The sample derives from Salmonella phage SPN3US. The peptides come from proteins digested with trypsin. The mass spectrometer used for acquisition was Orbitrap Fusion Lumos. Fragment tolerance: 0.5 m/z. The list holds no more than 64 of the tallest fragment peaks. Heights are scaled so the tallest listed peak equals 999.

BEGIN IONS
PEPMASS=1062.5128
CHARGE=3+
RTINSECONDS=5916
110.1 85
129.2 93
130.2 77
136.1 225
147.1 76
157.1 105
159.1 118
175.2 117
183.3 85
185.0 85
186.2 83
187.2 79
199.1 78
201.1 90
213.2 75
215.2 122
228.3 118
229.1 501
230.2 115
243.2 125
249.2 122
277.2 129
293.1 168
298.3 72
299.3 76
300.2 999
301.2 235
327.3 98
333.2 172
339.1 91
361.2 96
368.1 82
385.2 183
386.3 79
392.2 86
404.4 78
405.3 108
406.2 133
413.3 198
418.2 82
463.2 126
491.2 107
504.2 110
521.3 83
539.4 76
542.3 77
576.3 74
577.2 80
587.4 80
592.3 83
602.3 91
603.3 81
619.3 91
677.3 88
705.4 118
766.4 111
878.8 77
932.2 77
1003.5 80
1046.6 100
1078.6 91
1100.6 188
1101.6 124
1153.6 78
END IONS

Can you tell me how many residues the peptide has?
27 residues.

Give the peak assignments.
y1 147.1
y2 333.2
y3 404.4
y4 491.2
y5 619.3
y6 766.4
b2 229.1
b3 300.2
b4 413.3
b5 576.3
b6 705.4
y5-17 602.3
a2 201.1
a4 385.2
a9 1003.5
Imm-H 110.1
Imm-Y 136.1
Imm-W 159.1

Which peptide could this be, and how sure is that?
LDALYELNVM[Oxidation]EQVYNLGHSTIM[Oxidation]QSAWK
Conf.: secure, 99%